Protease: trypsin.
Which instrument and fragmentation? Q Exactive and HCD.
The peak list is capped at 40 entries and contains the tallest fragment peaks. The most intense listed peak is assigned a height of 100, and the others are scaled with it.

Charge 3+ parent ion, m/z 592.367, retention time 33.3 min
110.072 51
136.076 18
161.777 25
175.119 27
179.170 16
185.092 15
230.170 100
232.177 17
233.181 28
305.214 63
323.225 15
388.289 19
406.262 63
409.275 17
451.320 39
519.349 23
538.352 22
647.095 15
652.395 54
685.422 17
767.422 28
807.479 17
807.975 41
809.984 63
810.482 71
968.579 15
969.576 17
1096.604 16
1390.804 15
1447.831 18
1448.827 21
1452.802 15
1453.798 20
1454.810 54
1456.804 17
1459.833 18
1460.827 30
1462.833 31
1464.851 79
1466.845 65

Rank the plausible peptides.
(+304.21)-TLGK(+304.21)DNSK(+304.21) (prob. 0.99)

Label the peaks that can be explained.
intact tag at 305.214, b(1) at 406.262, y(3) at 652.395, y(1) at 451.320, y(4) at 767.422, b(2) at 519.349, y(2) at 538.352, y(7)++ at 685.422

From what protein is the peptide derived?
Serpin B6 (SERPINB6, P35237), residues 18 to 25.